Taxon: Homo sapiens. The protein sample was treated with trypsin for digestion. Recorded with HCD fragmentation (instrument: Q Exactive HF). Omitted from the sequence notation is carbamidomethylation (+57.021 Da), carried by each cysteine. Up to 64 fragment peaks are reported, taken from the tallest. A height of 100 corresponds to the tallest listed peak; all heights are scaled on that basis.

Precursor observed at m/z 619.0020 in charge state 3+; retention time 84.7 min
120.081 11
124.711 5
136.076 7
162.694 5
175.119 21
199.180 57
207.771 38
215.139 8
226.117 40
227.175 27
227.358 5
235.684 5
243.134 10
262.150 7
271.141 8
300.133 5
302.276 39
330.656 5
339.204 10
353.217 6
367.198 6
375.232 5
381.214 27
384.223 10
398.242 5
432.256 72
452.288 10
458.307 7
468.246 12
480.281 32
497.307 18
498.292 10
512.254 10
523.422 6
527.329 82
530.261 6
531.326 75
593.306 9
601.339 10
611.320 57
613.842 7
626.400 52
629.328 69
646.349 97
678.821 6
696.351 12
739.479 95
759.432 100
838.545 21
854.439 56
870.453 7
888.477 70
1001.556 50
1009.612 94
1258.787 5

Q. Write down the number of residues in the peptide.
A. Peptide length = 17 residues.

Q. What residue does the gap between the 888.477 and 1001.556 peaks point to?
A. The two peaks differ by 113.079; this matches leucine or isoleucine (L/I), residue mass 113.084.

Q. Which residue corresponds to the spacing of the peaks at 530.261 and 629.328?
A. The separation is 99.067, consistent with valine (V) at residue mass 99.068.

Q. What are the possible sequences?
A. MPTVTVPQLELDVGLSR, probability 99%

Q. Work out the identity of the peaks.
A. y1 at 175.119, int LE-CO at 215.139, int PQ at 226.117, int LE at 243.134, y2 at 262.150, int PQL at 339.204, y3 at 375.232, y4 at 432.256, int PQLE at 468.246, int PTVTV at 498.292, b5-H2O at 512.254, b5 at 530.261, y5 at 531.326, a6 at 601.339, b6-H2O at 611.320, y11++ at 613.842, b6 at 629.328, y6 at 646.349, int PQLELD at 696.351, y7 at 759.432, b8 at 854.439, y8-H2O at 870.453, y8 at 888.477, y9 at 1001.556